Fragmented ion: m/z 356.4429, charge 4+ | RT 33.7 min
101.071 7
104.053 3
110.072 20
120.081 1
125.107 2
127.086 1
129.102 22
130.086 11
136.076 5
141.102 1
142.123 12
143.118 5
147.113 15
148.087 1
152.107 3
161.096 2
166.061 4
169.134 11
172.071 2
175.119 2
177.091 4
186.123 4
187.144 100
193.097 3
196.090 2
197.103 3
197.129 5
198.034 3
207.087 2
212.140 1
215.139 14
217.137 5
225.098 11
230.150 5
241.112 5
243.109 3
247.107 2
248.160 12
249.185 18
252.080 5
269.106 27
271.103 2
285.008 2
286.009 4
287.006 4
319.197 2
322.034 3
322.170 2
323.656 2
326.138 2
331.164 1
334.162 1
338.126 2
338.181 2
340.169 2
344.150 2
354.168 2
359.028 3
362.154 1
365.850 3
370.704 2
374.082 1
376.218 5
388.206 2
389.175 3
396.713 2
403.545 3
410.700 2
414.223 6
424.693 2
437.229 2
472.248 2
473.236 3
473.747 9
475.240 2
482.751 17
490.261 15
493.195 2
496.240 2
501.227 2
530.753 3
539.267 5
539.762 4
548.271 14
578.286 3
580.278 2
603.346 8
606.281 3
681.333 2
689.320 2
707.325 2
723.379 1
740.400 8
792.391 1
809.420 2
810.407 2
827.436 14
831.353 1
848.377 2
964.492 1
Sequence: LTIMHSHINGATK
Est. probability: 99%
Other candidates: none in contention
Formula: C61H103N19O18S
Calculated monoisotopic mass: 1421.7449 Da
Backbone bonds with an ion: 12 of 12
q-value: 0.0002
Observed mass: 1421.742 Da
Order not shown by the fragments: none
Assignments: 104.053 = immonium M | 110.072 = immonium H | 129.102 = y1-H2O | 130.086 = y1-NH3 | 147.113 = y1 | 172.071 = internal NG | 187.144 = a2 | 197.103 = internal HS-CO | 197.129 = b2-H2O | 207.087 = internal HS-H2O | 215.139 = b2 | 225.098 = internal HS | 230.150 = y2-H2O | 241.112 = internal MH-CO | 243.109 = internal NGA | 248.160 = y2 | 269.106 = internal MH | 319.197 = y3 | 322.170 = y9+++ | 338.181 = internal SHI | 362.154 = internal HSH | 365.850 = y10+++ | 370.704 = y7++ | 376.218 = y4 | 403.545 = y11+++ | 414.223 = y8++ | 437.229 = y12+++ | 472.248 = y5-H2O | 473.236 = y5-NH3 | 473.747 = y9-H2O++ | 475.240 = internal HSHI | 482.751 = y9++ | 490.261 = y5 | 493.195 = internal MHSH | 539.267 = y10-H2O++ | 539.762 = y10-NH3++ | 548.271 = y10++ | 603.346 = y6 | 723.379 = y7-NH3 | 740.400 = y7 | 809.420 = y8-H2O | 810.407 = y8-NH3 | 827.436 = y8 | 964.492 = y9

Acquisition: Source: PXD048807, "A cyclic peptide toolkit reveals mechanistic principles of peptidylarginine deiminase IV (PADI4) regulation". The biological material was derived from Mus musculus. Sample conditions: strain: E14 mouse embryonic stem cells; material: cell lysate; genotype: stable expression of human PADI4; extract: cyclic peptide pull-down. Digestion: trypsin. Data were collected with HCD fragmentation on Q Exactive.